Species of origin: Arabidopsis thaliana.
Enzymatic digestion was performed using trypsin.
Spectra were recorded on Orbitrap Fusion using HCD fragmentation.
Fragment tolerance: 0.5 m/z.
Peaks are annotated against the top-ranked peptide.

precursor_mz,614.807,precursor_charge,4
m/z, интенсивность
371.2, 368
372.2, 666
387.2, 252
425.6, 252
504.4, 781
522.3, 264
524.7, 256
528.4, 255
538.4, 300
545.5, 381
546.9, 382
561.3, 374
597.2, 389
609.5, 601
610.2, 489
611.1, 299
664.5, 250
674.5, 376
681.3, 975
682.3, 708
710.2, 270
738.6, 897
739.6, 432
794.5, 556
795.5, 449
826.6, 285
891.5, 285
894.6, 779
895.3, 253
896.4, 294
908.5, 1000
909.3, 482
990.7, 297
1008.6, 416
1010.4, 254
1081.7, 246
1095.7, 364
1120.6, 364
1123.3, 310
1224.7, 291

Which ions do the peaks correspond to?
522.3 (y4+); 609.5 (y5+); 681.3 (b7+); 738.6 (y6+); 739.6 (y6+ iso1); 794.5 (b8+); 891.5 (b9-NH3+); 894.6 (y8+); 908.5 (b9+); 909.3 (b9+ iso1); 990.7 (y9-NH3+ or b10-NH3+); 1120.6 (b11+)

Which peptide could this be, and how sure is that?
NHGGEDAINVIIESLGVESSM(ox)IR
Confidence in the match: almost certain

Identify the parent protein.
Uncharacterized protein (AXX17_At3g56830, A0A178VJL9), residues 239 to 261; number of other genes with the same peptide: 4.